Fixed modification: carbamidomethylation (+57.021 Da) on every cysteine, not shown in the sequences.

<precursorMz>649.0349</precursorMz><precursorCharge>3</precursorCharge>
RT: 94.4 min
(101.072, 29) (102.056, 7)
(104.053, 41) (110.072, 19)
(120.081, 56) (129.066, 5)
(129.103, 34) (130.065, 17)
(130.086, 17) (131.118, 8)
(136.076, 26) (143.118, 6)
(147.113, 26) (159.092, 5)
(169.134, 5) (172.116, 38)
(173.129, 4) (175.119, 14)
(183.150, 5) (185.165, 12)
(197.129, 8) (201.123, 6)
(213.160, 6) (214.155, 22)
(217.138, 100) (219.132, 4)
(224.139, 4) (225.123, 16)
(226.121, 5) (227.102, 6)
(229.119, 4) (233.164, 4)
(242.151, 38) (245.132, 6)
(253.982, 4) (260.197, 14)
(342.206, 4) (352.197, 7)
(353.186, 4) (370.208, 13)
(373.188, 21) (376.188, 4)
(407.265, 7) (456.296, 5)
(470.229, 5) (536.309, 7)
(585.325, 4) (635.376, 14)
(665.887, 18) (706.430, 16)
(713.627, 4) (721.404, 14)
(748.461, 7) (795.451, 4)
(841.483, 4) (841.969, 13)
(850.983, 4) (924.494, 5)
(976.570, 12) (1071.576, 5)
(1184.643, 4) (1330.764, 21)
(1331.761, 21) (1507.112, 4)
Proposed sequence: MLQIQPEKDIIVEFIK isolated at M+1
Probability: 90%
Close rivals: n/a
Mods: none
Monoisotopic mass: 1943.0802 Da
Explained intensity: 69%
Bond coverage: 10 of 15
From protein: Pre-mRNA-splicing factor 38A (PRPF38A, Q8NAV1)
Residues: 77-92
Protein's organism: Homo sapiens
Neutral mass: 1944.083 Da (M+1 peak)
Stretches of unproven order: M1-L2, I4-Q5, P6-K8, D9-I10
Ions assigned:
147.113: y1
260.197: y2
407.265: y3
536.309: y4
635.376: y5
748.461: y6
976.570: y8
1330.764: y11
665.887: y11++
245.132: b2
373.188: b3
129.103: y1-H2O
130.086: y1-NH3
721.404: y12-NH3++
841.483: y14-H2O++
841.969: y14-NH3++
217.138: a2
185.165: int(IV-CO)
201.123: int(DI-CO)
213.160: int(IV)
214.155: int(LQ-CO)
227.102: int(PE)
229.119: int(DI)
242.151: int(LQ)
370.208: int(QIQ)
376.188: int(VEF)
101.072: imm. Q
102.056: imm. E
104.053: imm. M
120.081: imm. F
1331.761: y11 iso1

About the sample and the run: Taxon: Homo sapiens. Conditions of this sample: material: kidney tissue; method: LC-MS/MS, Q Exactive HF. enzyme=trypsin. Fragmentation mode: HCD.